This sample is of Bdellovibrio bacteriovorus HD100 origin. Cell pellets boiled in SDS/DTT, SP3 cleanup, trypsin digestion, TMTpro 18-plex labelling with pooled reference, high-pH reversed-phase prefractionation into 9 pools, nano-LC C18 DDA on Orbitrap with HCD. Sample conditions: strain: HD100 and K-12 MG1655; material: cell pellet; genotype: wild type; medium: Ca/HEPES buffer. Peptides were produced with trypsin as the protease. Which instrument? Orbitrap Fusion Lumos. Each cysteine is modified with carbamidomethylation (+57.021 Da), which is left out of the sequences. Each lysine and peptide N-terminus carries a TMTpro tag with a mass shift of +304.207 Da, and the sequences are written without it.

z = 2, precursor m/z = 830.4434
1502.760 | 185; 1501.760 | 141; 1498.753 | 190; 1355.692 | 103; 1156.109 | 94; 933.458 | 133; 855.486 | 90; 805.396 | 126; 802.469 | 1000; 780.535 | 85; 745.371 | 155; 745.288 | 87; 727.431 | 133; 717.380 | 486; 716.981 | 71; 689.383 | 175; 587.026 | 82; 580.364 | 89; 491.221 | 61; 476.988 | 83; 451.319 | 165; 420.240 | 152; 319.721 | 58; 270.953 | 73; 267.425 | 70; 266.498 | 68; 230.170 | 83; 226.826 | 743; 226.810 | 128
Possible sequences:
1. DQQEQFEK, secure, 99%
Theoretical neutral mass: 1658.8761 Da
Precursor mass error: -2.3 ppm
Matched intensity: 17%
Backbone bonds with an ion: 5 of 7
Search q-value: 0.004
Observed mass: 1658.872 Da
Identified fragments:
y1	451.319
y2	580.364
y3	727.431
y4	855.486
b1	420.240
b4	805.396
b5	933.458